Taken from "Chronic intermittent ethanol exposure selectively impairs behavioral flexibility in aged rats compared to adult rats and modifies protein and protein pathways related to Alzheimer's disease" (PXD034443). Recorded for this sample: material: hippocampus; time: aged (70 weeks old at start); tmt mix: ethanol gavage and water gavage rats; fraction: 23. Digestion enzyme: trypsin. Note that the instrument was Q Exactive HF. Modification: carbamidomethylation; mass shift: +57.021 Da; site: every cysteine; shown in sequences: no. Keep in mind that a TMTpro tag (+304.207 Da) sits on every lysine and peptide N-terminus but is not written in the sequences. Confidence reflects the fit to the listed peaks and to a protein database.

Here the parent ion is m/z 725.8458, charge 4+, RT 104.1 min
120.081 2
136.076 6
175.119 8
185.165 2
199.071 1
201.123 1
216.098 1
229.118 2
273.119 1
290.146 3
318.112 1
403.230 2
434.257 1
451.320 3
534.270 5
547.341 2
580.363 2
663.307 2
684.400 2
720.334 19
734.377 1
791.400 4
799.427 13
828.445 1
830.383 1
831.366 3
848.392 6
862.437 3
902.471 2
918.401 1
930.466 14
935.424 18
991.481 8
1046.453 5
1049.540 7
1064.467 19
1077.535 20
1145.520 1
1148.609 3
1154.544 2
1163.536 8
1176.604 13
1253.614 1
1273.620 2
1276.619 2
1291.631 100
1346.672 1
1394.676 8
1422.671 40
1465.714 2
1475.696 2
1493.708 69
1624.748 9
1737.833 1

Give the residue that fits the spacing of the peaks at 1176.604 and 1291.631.
A gap of 115.027 fits aspartate (D), residue mass 115.027.

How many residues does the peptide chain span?
22 amino acid residues.

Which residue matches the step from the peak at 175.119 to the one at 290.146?
Delta = 115.027; match: aspartate (D) (residue mass 115.027).

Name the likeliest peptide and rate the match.
ELHDMFVDMAMLVESQGEMIDR, probability 0.99

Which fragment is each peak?
175.119 → y1
290.146 → y2
403.230 → y3
534.270 → y4
663.307 → y5
720.334 → y6
848.392 → y7
935.424 → y8
1064.467 → y9
1163.536 → y10
1276.619 → y11
434.257 → b1
547.341 → b2
684.400 → b3
799.427 → b4
930.466 → b5
1077.535 → b6
1176.604 → b7
1291.631 → b8
1422.671 → b9
1493.708 → b10
1624.748 → b11
1737.833 → b12
273.119 → y2-NH3
830.383 → y7-H2O
831.366 → y7-NH3
918.401 → y8-NH3
1046.453 → y9-H2O
1145.520 → y10-H2O
1273.620 → b8-H2O
1475.696 → b10-H2O
902.471 → a5
1049.540 → a6
1148.609 → a7
1394.676 → a9
1465.714 → a10
201.123 → int. VE-CO
216.098 → int. SQ
229.118 → int. VE
318.112 → int. DMA
120.081 → imm(F)

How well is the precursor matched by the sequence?
theoretical_mz=725.8460; error=-0.3 ppm.

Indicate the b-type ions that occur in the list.
b1, b2, b3, b4, b5, b6, b7, b8, b9, b10, b11 and b12.

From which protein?
Syntaxin-1B (Stx1b, P61265), residues 210 to 231.

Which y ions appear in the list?
y1, y2, y3, y4, y5, y6, y7, y8, y9, y10 and y11.